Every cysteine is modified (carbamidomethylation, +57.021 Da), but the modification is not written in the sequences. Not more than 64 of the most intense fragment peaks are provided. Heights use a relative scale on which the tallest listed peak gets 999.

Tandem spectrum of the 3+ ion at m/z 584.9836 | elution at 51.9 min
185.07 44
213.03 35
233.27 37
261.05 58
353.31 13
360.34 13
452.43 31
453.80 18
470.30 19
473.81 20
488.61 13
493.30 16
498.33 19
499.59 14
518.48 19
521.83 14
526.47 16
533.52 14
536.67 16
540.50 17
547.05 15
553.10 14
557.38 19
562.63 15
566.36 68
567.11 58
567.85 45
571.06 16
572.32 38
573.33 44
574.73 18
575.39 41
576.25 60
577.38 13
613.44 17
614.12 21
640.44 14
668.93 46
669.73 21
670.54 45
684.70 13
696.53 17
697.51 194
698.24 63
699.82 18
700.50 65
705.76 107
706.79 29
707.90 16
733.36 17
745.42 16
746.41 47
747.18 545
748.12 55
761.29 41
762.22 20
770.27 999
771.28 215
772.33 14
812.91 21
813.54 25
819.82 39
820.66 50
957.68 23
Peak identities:
| m/z | ion |
|---|---|
| 233.27 | a2 |
| 261.05 | b2 |
| 452.43 | y4 |
| 668.93 | y12(2+) |
| 697.51 | y13(2+) |
| 747.18 | y14(2+) |
| 820.66 | y15(2+) |
Call: IFVGGLPYHTTDASLR[Label:13C(6)]
Certainty: very strong, 99%
Mods: a heavy SILAC label on R16
Error: -0.7 ppm
Bond coverage: 5 of 15
Neutral mass: 1751.929 Da

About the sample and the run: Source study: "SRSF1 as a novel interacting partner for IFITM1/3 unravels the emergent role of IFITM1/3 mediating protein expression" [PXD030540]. The sample under study is from Homo sapiens. enzyme=trypsin. Run on LTQ Orbitrap Elite, fragmented with CID. Low-resolution MS/MS; allow 0.5 m/z on fragment masses.